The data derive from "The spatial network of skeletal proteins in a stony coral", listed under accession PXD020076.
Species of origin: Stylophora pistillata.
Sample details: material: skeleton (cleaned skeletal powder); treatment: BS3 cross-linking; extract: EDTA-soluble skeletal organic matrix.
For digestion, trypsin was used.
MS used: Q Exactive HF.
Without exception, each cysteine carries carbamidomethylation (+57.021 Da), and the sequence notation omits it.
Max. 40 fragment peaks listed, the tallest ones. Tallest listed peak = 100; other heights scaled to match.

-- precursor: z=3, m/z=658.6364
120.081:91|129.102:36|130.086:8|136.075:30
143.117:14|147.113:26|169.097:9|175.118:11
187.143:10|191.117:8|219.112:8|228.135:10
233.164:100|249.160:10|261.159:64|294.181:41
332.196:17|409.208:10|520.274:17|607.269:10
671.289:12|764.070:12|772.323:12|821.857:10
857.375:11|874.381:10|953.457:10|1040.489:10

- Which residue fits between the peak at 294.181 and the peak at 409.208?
  Here the gap is 115.027, a match for aspartate (D) with its residue mass of 115.027.

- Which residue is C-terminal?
  Residue: lysine (K).

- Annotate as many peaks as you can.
  a2 (233.164), F immonium (120.081), b2 (261.159), y2 (294.181), y1-H2O (129.102), y1 (147.113), b3 (332.196), y4-NH3 (520.274), y12 2+ (671.289), y14 2+ (772.323), y16 2+ (857.375), y9 (1040.489), y8 (953.457), y15 2+ (821.857), y3 (409.208), internal FA (219.112), internal FA-CO (191.117), y1-NH3 (130.086)

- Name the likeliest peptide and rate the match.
  LFAVN(+0.98)SEGDSEADTKDFK (95%)

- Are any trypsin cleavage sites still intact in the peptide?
  1 found, after K15.

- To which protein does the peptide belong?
  Neural cell adhesion molecule 1 (Ncam1, A0A2B4S6H3), residues 691 to 708.

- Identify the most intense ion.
  The ion a2 gives the peak at m/z 233.164; it corresponds to the first 2 residues (LF), charge 1+, minus CO.